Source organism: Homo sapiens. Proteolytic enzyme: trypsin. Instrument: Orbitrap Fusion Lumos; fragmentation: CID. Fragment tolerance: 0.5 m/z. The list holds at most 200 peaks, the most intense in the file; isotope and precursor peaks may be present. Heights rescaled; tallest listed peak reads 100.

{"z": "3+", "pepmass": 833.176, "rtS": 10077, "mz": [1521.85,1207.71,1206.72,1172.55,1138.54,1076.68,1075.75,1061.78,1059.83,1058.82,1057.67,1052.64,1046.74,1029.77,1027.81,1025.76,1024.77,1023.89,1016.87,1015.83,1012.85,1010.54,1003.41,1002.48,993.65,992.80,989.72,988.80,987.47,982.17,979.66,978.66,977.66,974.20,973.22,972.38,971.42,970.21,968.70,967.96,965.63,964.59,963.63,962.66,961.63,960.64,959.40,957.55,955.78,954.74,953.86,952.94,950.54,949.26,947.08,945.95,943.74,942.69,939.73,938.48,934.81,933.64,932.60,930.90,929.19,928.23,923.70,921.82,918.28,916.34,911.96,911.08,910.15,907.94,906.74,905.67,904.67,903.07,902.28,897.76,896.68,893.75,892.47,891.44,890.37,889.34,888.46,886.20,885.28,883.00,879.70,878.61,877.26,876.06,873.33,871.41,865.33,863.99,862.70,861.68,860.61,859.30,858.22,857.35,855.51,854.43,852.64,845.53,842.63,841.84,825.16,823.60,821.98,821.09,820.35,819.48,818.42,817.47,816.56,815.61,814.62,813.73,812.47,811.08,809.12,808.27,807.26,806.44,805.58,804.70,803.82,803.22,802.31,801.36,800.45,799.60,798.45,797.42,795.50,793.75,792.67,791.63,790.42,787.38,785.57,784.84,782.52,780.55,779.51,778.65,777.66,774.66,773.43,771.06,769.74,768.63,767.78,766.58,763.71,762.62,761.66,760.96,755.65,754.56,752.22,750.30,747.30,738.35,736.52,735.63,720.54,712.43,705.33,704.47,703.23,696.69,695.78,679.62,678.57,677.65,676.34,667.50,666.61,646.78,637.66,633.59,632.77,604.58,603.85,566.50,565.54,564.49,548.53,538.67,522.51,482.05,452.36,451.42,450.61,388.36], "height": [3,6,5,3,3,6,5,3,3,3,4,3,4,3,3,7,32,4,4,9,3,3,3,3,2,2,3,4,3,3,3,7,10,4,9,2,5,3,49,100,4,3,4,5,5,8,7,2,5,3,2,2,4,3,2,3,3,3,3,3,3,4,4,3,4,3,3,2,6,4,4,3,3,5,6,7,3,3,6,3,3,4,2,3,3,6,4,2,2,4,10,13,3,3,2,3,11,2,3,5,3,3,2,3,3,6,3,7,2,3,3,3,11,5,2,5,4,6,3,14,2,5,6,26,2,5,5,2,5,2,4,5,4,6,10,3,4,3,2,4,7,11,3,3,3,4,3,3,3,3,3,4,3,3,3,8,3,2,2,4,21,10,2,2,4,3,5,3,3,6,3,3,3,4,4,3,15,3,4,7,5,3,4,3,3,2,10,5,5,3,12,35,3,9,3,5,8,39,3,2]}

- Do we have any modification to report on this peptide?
  Yes. Mods: a TMTpro tag on the N-terminus and a TMTpro tag on K19.

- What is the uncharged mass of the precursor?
  Neutral mass: 2496.506 Da; formula: (m/z − 1.00728) × 3.

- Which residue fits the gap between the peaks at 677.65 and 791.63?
  A residue mass of 114.04, that of asparagine (N), matches the observed gap of 113.98.

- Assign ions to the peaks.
  y1+ 451.42 | y1+ M+1 452.36 | b8++ 538.67 | y2+ 564.49 | y2+ M+1 565.54 | b10++ 632.77 | y3+ 677.65 | y3+ M+1 678.57 | b4+ 735.63 | b4+ M+1 736.52 | b13++ 760.96 | y4+ 791.63 | y5+ 878.61 | b6+ 905.67 | y6-NH3+ 960.64 | y6-NH3+ M+1 961.63 | b17++ 967.96 | y6+ 977.66 | y6+ M+1 978.66 | b8+ 1075.75

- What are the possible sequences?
  [TMTpro]-IGFLGLGLMGSGIVSNLLK[TMTpro]
P(correct): 99%
Alternatives: none

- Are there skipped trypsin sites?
  No missed sites.

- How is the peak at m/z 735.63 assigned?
  m/z 735.63: b4+, the first 4 residues (IGFL), charge 1+.